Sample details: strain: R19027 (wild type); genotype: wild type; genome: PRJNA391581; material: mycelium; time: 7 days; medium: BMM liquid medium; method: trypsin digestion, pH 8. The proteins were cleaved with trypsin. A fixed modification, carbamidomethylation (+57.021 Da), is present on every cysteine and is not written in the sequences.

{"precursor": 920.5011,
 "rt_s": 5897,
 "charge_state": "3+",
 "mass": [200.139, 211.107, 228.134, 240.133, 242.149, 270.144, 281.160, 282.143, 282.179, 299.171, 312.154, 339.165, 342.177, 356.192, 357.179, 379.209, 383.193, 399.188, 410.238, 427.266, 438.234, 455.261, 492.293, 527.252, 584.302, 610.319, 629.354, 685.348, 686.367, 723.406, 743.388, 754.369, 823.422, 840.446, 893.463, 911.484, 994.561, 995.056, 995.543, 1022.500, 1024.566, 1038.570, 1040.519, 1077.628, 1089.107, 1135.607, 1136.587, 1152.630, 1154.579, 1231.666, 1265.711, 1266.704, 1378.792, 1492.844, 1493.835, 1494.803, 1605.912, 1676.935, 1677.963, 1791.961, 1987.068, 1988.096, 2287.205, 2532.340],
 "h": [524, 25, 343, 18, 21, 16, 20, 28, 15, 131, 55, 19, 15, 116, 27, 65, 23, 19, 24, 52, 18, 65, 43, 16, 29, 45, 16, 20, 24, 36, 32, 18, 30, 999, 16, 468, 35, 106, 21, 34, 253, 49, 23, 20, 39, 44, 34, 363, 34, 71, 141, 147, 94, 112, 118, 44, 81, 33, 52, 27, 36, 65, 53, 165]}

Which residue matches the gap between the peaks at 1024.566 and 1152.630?
Here the gap is 128.064, a match for glutamine (Q) with its residue mass of 128.059.

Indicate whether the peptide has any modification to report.
The answer is no.

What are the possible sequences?
NIAGVETSPVDALNLLQLAPGGHLGRF
Probability correct: 0.99

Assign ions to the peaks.
y8	840.45
a2	200.14
y9	911.48
y11	1152.63
b2	228.13
y10	1024.57
y25	2532.34
y25(2+)	1266.70
y12	1265.71
b3	299.17
y14+i	1493.84
b4	356.19
y14	1492.84
y13	1378.79
y15	1605.91
y19	1988.10
b5	455.26
y3	379.21
internal-PVD	312.15
y22-H2O	2287.21
a5	427.27
internal-PVDALN	610.32
y11-NH3	1135.61
b15	1494.80
y4	492.29
y19(2+)	994.56
b12	1154.58
y16	1676.94
y7	743.39
y8-NH3	823.42
b6	584.30
b3-NH3	282.14
y17	1791.96
internal-AGVE	357.18
b2-NH3	211.11
internal-QLAP	410.24
y6	686.37
internal-PVDA	383.19
internal-LQ	242.15
b7	685.35
b3-H2O	281.16
b4-NH3	339.17
internal-SPVD	399.19
b8-H2O	754.37
b5-NH3	438.23
y5	629.35
internal-LAP	282.18

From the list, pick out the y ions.
y3, y4, y5, y6, y7, y8, y9, y10, y11, y12, y13, y14, y15, y16, y17, y19 and y25.

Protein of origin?
Large ribosomal subunit protein uL4 C-terminal domain-containing protein (SMACR_02606, A0A8S9A057), residues 226 to 252.

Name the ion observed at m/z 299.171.
The peak at m/z 299.171 belongs to b3, i.e. the first 3 residues (NIA), charge 1+.